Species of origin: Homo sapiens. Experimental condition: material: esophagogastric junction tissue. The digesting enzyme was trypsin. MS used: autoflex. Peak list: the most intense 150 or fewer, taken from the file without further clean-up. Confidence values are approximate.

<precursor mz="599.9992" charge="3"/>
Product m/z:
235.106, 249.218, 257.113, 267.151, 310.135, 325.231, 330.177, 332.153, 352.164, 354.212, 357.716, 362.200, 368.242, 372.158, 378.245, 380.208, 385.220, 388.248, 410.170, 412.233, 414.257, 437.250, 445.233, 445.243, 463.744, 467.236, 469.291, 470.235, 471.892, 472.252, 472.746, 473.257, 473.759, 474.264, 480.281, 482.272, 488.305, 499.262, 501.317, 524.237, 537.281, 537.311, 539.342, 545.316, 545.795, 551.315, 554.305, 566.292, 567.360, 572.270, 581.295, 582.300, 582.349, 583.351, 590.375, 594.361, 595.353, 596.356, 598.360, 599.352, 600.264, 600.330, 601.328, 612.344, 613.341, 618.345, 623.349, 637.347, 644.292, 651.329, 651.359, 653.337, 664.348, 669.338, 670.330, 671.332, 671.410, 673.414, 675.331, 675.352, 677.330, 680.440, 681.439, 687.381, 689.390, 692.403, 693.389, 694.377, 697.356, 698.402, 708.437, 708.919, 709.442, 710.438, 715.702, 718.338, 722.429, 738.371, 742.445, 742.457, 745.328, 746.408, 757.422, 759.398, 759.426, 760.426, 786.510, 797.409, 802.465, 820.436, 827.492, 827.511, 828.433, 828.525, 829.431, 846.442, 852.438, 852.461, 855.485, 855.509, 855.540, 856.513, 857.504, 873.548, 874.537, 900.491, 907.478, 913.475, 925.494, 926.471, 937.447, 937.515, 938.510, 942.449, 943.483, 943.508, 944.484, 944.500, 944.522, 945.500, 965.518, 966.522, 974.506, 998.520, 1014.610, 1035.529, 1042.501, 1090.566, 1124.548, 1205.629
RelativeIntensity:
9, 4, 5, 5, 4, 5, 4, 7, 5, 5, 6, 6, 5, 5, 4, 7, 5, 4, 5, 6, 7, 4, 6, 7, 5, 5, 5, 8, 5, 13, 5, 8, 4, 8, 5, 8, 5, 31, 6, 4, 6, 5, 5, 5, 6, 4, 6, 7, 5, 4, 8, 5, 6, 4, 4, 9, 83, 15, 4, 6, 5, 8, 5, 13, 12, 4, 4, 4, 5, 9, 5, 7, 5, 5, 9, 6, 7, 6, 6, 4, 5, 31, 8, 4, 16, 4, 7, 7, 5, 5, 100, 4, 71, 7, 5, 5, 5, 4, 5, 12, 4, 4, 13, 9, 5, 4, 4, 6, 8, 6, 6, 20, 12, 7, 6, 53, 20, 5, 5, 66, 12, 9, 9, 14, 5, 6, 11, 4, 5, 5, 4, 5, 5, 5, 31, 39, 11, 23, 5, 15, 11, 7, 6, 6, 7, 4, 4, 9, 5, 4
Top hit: IRDPILFPSFIHSQK
Probability correct: 0.99
Also possible: none close
Modifications: none
Formula: C85H132N22O21
Share of listed intensity explained: 47%
Cleavages seen: 10 of 14
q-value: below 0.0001
Protein match: Catalase (CAT, P04040)
Residues: 155-169
Protein's organism: Homo sapiens
Observed mass: 1796.976 Da
Termini: one end was not made by the enzyme
Order not fixed by the main ion series: I1-D3, S13-K15
Marked peaks: 235.106 internal SF, 362.200 y3, 380.208 y6++, 385.220 b3, 445.243 internal LFPS, 463.744 y8-NH3++, 472.252 y8++, 482.272 b4, 499.262 y4, 537.281 y9-NH3++, 545.795 y9++, 567.360 a5, 582.300 internal PSFIH, 595.353 b5, 596.356 b5 13C, 612.344 y5, 669.338 internal PSFIHS, 680.440 a6, 681.439 a6 13C, 698.402 y12-H2O++, 708.437 b6, 709.442 b6 13C, 759.426 y6, 760.426 y6 13C, 827.511 a7, 828.433 y7-H2O, 829.431 y7-H2O 13C, 846.442 y7, 855.509 b7, 856.513 b7 13C, 925.494 y8-H2O, 926.471 y8-NH3, 943.508 y8, 1090.566 y9